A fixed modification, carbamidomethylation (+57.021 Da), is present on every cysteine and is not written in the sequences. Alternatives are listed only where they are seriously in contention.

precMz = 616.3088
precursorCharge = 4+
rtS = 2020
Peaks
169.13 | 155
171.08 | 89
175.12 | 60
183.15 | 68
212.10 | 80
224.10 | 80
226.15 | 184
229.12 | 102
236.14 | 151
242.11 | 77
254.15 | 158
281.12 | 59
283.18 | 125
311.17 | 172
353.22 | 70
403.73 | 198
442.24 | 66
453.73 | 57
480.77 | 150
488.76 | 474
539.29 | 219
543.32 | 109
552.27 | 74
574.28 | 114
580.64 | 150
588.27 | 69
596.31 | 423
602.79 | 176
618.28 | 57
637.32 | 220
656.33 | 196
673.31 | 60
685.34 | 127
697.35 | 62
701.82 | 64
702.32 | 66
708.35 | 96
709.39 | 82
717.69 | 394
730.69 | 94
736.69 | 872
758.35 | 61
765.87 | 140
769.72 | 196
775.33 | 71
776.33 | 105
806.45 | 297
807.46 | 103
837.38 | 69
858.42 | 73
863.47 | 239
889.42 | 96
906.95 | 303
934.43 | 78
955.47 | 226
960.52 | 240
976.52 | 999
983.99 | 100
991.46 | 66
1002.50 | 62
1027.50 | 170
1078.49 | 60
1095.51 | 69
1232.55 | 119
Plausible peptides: no reliable match
Observed mass: 2461.206 Da

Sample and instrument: Material from Homo sapiens was analysed. The sample: material: lung tissue; clinical group: lung adenocarcinoma tumor; method: nanoLC-MS/MS, Q Exactive Plus, data-dependent, label-free. Tandem mass spectra were obtained by HCD.